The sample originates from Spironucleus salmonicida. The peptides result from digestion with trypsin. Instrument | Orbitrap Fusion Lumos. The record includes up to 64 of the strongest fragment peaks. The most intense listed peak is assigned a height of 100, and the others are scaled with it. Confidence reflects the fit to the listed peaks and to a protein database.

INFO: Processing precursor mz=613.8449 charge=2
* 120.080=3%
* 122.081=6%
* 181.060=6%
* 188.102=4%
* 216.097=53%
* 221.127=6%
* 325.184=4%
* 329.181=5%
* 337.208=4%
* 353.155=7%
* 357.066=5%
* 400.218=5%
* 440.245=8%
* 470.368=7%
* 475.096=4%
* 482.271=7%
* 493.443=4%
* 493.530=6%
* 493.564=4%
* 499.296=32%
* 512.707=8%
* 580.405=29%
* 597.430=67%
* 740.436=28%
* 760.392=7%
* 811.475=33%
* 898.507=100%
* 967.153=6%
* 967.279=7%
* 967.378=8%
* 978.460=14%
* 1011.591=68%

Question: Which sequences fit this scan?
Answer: SQLSAQLPNLR (confidence 99%)

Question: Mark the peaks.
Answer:
499.296  y4
740.436  y6
811.475  y7
898.507  y8
1011.591  y9
216.097  b2
329.181  b3
482.271  y4-NH3
188.102  a2
325.184  LPN internal
400.218  QLSA internal

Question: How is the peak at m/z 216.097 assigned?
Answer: m/z 216.097: b2, the first 2 residues (SQ), charge 1+.